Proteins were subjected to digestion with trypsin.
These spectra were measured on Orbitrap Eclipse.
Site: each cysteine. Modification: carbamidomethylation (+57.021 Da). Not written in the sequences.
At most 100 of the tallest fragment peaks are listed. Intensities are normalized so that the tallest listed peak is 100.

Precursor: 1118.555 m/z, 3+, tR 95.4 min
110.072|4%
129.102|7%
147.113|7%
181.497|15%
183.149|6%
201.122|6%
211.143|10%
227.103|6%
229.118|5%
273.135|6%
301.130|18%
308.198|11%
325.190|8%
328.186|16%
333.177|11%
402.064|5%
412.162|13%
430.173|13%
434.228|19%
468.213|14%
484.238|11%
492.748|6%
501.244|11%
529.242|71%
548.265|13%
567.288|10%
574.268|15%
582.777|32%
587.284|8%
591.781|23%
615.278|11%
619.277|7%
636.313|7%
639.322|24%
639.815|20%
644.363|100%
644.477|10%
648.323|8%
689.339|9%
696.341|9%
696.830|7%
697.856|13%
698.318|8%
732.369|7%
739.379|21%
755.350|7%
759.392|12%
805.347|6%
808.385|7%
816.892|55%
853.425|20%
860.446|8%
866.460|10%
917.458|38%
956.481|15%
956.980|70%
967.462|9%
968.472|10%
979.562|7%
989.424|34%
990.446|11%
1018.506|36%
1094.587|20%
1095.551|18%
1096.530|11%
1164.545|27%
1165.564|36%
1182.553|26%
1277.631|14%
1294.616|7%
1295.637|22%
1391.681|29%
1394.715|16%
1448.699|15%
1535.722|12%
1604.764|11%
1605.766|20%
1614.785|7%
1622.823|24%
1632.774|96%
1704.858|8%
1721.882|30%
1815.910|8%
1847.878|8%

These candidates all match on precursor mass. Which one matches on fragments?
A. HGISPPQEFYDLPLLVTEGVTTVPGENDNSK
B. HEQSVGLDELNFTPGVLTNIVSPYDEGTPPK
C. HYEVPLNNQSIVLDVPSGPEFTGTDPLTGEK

C, that is, HYEVPLNNQSIVLDVPSGPEFTGTDPLTGEK. b and y ions with a match: 1 for A, 2 for B and 32 for C.

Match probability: 0.99
Assignments:
* 147.11 = y_1+ +K
* 333.18 = y_3+ +GE
* 434.23 = y_4+ +T
* 644.36 = y_6+ +PL
* 759.39 = y_7+ +D
* 860.45 = y_8+ +T
* 917.46 = y_9+ +G
* 1018.51 = y_10+ +T
* 1165.56 = y_11+ +F
* 1294.62 = y_12+ +E
* 1391.68 = y_13+ +P
* 696.34 = y_13++
* 1448.70 = y_14+ +G
* 1535.72 = y_15+ +S
* 1632.77 = y_16+ +P
* 816.89 = y_16++
* 301.13 = b_2+ +HY
* 430.17 = b_3+ +E
* 529.24 = b_4+ +V
* 739.38 = b_6+ +PL
* 853.43 = b_7+ +N
* 967.46 = b_8+ +N
* 484.24 = b_8++
* 548.27 = b_9++ +Q
* 1182.55 = b_10+ +S
* 591.78 = b_10++
* 1295.64 = b_11+ +I
* 648.32 = b_11++
* 1394.72 = b_12+ +V
* 697.86 = b_12++
* 1622.82 = b_14+ +LD
* 1721.88 = b_15+ +V
* 129.10 = y_1-H2O+
* 501.24 = y_10-NH3++
* 1614.79 = y_16-H2O+
* 808.39 = y_16-NH3++
* 412.16 = b_3-H2O+
* 1164.55 = b_10-H2O+
* 582.78 = b_10-H2O++
* 1277.63 = b_11-H2O+
* 639.32 = b_11-H2O++
* 639.82 = b_11-NH3++
* 689.34 = b_12-NH3++
* 1704.86 = b_15-NH3+
* 273.14 = a_2+
* 183.15 = PL-CO internal
* 201.12 = SI internal
* 211.14 = PL internal
* 227.10 = PE internal
* 229.12 = EV internal
* 325.19 = PLN internal
* 328.19 = VLD internal
* 468.21 = PSGPE internal
* 567.29 = PLNNQ internal
* 615.28 = PSGPEF internal
* 110.07 = imm H
* 968.47 = b_8+ 13C